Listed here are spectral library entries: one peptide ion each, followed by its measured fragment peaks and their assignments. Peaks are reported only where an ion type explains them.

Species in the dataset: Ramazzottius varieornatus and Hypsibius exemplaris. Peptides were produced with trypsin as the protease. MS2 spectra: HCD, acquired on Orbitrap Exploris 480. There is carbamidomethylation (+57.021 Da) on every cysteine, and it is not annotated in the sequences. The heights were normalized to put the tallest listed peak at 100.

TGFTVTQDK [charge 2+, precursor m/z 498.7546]
120.081:100.0 "immonium F"
129.102:3.0 "y_1-H2O"
130.086:2.1 "y_1-NH3"
131.082:15.2 "a_2"
147.113:4.0 "y_1"
159.076:24.8 "b_2"
173.128:3.6 "internal TV-CO"
177.102:5.0 "internal GF-CO"
201.124:4.3 "internal TV"
205.097:2.3 "internal GF"
221.129:7.6 "internal FT-CO"
230.114:3.3 "internal TQ"
231.114:3.2 "internal FT-H2O"
244.092:1.1 "internal QD"
249.123:6.8 "internal FT"
262.140:10.4 "y_2"
288.134:4.0 "b_3-H2O"
306.145:9.5 "b_3"
337.179:2.0 "y_6-H2O^2"
345.141:6.1 "internal TQD"
372.189:4.0 "y_3-H2O"
373.172:5.6 "y_3-NH3"
389.182:6.3 "b_4-H2O"
390.198:7.0 "y_3"
407.192:2.3 "b_4"
410.714:4.2 "y_7-H2O^2"
419.718:1.4 "y_7^2"
439.226:6.0 "y_8-H2O^2"
444.212:1.7 "internal VTQD"
473.239:1.2 "y_4-H2O"
474.222:1.5 "y_4-NH3"
488.253:1.7 "b_5-H2O"
489.747:3.1 "precursor-H2O^2"
491.246:34.4 "y_4"
572.307:1.8 "y_5-H2O"
590.314:28.4 "y_5"
673.352:3.2 "y_6-H2O"
674.339:1.9 "y_6-NH3"
691.362:55.4 "y_6"
820.425:2.7 "y_7-H2O"
838.430:19.1 "y_7"
877.445:1.9 "y_8-H2O"
895.452:17.3 "y_8"
How sure: 99%

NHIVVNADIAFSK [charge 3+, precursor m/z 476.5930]
157.133:6.0 "internal IA-CO"
158.093:5.8 "internal NA-CO"
159.076:5.3 "internal AD-CO"
185.128:7.0 "internal IA"
186.087:8.5 "internal NA"
187.071:4.5 "internal AD"
191.117:13.5 "internal AF-CO"
201.124:14.6 "internal DI-CO"
214.119:9.3 "internal VN"
216.135:13.4 "y_2-H2O"
219.113:4.4 "internal AF"
229.119:5.7 "internal DI"
234.145:61.6 "y_2"
235.083:12.0 "b_2-NH3"
252.109:74.2 "b_2"
300.157:15.2 "internal ADI"
339.190:3.7 "b_6^2"
348.167:8.7 "b_3-NH3"
363.202:6.0 "y_3-H2O"
365.193:78.4 "b_3"
381.214:37.2 "y_3"
436.266:3.5 "a_4"
447.232:6.8 "b_4-NH3"
452.250:64.1 "y_4"
464.262:100.0 "b_4"
546.299:3.7 "b_5-NH3"
547.322:4.2 "y_5-H2O"
563.330:36.0 "b_5"
565.333:37.1 "y_5"
677.371:23.2 "b_6"
680.364:34.0 "y_6"
748.402:4.8 "b_7"
751.401:18.8 "y_7"
846.410:13.8 "b_8-NH3"
863.439:9.7 "b_8"
865.441:9.2 "y_8"
How sure: 99%

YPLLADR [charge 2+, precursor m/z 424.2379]
136.076:86.3 "immonium Y"
175.119:34.5 "y_1"
183.149:37.4 "internal PL-CO"
211.145:21.5 "internal PL"
233.129:23.3 "a_2"
261.125:17.2 "b_2"
342.707:100.0 "y_6^2"
361.181:26.4 "y_3"
474.268:95.0 "y_4"
587.352:90.8 "y_5"
684.404:60.5 "y_6"
How sure: 98%

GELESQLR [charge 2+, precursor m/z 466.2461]
102.055:17.8 "immonium E"
159.076:58.5 "a_2"
175.119:21.4 "y_1"
187.071:61.0 "b_2"
215.139:19.7 "internal EL-CO"
216.098:3.3 "internal SQ"
225.124:3.5 "internal EL-H2O"
243.134:16.2 "internal EL"
271.177:4.2 "y_2-NH3"
272.164:2.3 "a_3"
288.203:8.0 "y_2"
300.155:11.8 "b_3"
364.205:3.4 "y_6-H2O^2"
373.213:6.4 "y_6^2"
416.262:11.5 "y_3"
486.270:2.8 "y_4-NH3"
503.294:99.5 "y_4"
614.324:16.0 "y_5-H2O"
632.337:100.0 "y_5"
728.394:2.6 "y_6-NH3"
745.421:86.7 "y_6"
How sure: 99%

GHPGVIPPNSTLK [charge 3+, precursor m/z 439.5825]
147.113:17.8 "y_1"
155.082:13.1 "internal PG"
167.094:9.9 "a_2"
195.089:47.4 "b_2"
212.103:9.2 "internal PN"
254.149:30.1 "internal PGV"
330.186:10.1 "y_6^2"
349.162:17.1 "b_4"
361.249:5.5 "y_3"
367.233:11.3 "internal PGVI"
378.716:74.5 "y_7^2"
400.184:8.8 "internal PNST"
420.236:18.7 "a_5"
448.229:79.1 "b_5"
513.266:7.6 "internal PNSTL"
533.319:11.5 "a_6"
561.313:39.7 "b_6"
659.373:100.0 "y_6"
738.412:6.8 "y_7-H2O"
739.402:5.9 "y_7-NH3"
756.426:66.7 "y_7"
How sure: 99%

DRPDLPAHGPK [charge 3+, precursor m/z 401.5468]
129.102:11.2 "y_1-H2O"
130.086:5.6 "y_1-NH3"
147.113:5.6 "y_1"
219.627:5.8 "y_4^2"
244.166:6.2 "y_2"
255.109:10.6 "b_2-NH3"
266.124:11.3 "internal AHG"
272.135:7.5 "b_2"
301.187:19.0 "y_3"
303.672:28.0 "y_6^2"
311.171:4.6 "y_9^3"
369.188:6.6 "b_3"
438.248:14.0 "y_4"
484.216:100.0 "b_4"
509.284:14.7 "y_5"
597.300:29.7 "b_5"
606.336:36.7 "y_6"
737.393:4.0 "a_7"
765.393:9.6 "b_7"
How sure: 99%